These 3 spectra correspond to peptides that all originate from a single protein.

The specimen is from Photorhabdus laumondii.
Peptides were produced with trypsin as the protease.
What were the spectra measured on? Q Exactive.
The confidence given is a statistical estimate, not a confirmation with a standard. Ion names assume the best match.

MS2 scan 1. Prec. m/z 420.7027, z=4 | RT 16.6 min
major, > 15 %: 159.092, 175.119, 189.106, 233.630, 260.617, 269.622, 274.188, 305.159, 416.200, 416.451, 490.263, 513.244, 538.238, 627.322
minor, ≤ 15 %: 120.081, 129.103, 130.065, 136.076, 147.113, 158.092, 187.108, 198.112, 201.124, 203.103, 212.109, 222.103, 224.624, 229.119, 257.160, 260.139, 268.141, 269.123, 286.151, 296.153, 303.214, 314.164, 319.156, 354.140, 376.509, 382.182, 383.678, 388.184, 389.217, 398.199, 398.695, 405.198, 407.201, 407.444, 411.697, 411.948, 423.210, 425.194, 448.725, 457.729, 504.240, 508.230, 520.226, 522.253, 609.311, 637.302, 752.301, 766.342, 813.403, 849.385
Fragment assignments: 175.119 = y(1) +R | 274.188 = y(2) +V | 389.217 = y(3) +D | 490.263 = y(4) +T | 627.322 = y(5) +H | 314.164 = y(5)²⁺ | 813.403 = y(6) +W | 407.201 = y(6)²⁺ | 457.729 = y(7)²⁺ +T | 522.253 = y(8)²⁺ +E | 286.151 = b(2) +ER | 423.210 = b(3) +H | 212.109 = b(3)²⁺ | 538.238 = b(4) +D | 269.622 = b(4)²⁺ | 637.302 = b(5) +V | 319.156 = b(5)²⁺ | 766.342 = b(6) +E | 383.678 = b(6)²⁺ | 158.092 = y(1)-NH3 | 257.160 = y(2)-NH3 | 609.311 = y(5)-H2O | 305.159 = y(5)-H2O²⁺ | 398.199 = y(6)-H2O²⁺ | 398.695 = y(6)-NH3²⁺ | 448.725 = y(7)-H2O²⁺ | 513.244 = y(8)-H2O²⁺ | 268.141 = b(2)-H2O | 269.123 = b(2)-NH3 | 405.198 = b(3)-H2O | 203.103 = b(3)-H2O²⁺ | 520.226 = b(4)-H2O | 260.617 = b(4)-H2O²⁺ | 849.385 = b(7)-H2O | 425.194 = b(7)-H2O²⁺ | 416.200 = parent-H2O⁴⁺ | 416.451 = parent-NH3⁴⁺ | 201.124 = VE-CO internal | 229.119 = VE internal | 354.140 = HTD internal | 159.092 = W immonium
Proposed peptide: ERHDVETWHTDVR
Probability: 99%

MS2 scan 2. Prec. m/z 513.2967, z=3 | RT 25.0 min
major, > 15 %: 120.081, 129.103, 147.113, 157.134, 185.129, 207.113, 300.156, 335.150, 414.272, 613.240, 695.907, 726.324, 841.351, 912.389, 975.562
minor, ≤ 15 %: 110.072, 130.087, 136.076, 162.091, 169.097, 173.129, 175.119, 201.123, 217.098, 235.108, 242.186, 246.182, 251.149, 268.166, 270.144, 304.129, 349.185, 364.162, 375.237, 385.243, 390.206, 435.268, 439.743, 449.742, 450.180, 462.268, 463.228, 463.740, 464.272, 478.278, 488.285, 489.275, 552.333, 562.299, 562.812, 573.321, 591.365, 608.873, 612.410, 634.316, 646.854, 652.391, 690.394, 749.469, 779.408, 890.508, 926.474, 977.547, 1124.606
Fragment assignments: 147.113 = y(1) +K | 246.182 = y(2) +V | 414.272 = y(4) +PA | 612.410 = y(6) +VV | 749.469 = y(7) +H | 375.237 = y(7)²⁺ | 975.562 = y(9) +PE | 488.285 = y(9)²⁺ | 552.333 = y(10)²⁺ +K | 608.873 = y(11)²⁺ +I | 652.391 = y(12)²⁺ +S | 435.268 = y(12)³⁺ | 695.907 = y(13)²⁺ +S | 464.272 = y(13)³⁺ | 235.108 = b(2) +FS | 926.474 = b(8) | 463.740 = b(8)²⁺ | 1124.606 = b(10) +VV | 562.812 = b(10)²⁺ | 646.854 = b(12)²⁺ +PA | 129.103 = y(1)-H2O | 130.087 = y(1)-NH3 | 217.098 = b(2)-H2O | 304.129 = b(3)-H2O | 207.113 = a(2) | 169.097 = PA internal | 173.129 = SI-CO internal | 201.123 = SI internal | 242.186 = IK internal | 268.166 = VPA internal | 364.162 = PEH internal | 463.228 = PEHV internal | 562.299 = PEHVV internal | 110.072 = H immonium | 120.081 = F immonium
Proposed peptide: FSSIKPEHVVPAVK
Probability: 99%

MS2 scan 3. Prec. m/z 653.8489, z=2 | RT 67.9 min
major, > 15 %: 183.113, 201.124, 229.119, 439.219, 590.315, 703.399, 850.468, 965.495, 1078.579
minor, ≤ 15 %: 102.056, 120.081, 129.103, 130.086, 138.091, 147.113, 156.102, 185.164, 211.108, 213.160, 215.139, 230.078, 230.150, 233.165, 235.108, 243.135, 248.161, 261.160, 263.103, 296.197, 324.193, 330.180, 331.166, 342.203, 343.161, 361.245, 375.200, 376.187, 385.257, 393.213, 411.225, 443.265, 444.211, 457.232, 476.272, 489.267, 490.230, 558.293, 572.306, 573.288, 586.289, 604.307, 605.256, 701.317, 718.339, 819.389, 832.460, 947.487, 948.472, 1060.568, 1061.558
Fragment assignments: 147.113 = y(1) +K | 248.161 = y(2) +T | 361.245 = y(3) +L | 476.272 = y(4) +D | 590.315 = y(5) +N | 703.399 = y(6) +L | 850.468 = y(7) +F | 965.495 = y(8) +D | 1078.579 = y(9) +L | 229.119 = b(2) +EV | 342.203 = b(3) +L | 457.232 = b(4) +D | 129.103 = y(1)-H2O | 130.086 = y(1)-NH3 | 230.150 = y(2)-H2O | 572.306 = y(5)-H2O | 573.288 = y(5)-NH3 | 832.460 = y(7)-H2O | 947.487 = y(8)-H2O | 948.472 = y(8)-NH3 | 1060.568 = y(9)-H2O | 1061.558 = y(9)-NH3 | 211.108 = b(2)-H2O | 324.193 = b(3)-H2O | 439.219 = b(4)-H2O | 586.289 = b(5)-H2O | 102.056 = a(1) | 201.124 = a(2) | 185.164 = VL-CO internal | 213.160 = VL internal | 215.139 = LT internal | 230.078 = ND internal | 233.165 = FL-CO internal | 235.108 = DF-CO internal | 261.160 = FL internal | 263.103 = DF internal | 343.161 = LND internal | 375.200 = FLN internal | 376.187 = LDF internal | 444.211 = NDLT internal | 489.267 = LDFL internal | 490.230 = DFLN internal | 120.081 = F immonium
Proposed peptide: EVLDFLNDLTK
Probability: 99%

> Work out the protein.
oligopeptidase A (prlC, A0A6L9JNL0).

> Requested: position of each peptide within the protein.
FSSIKPEHVVPAVK (14-27), EVLDFLNDLTK (293-303), ERHDVETWHTDVR (380-392).

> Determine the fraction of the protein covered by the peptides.
6% (38 of 680 residues).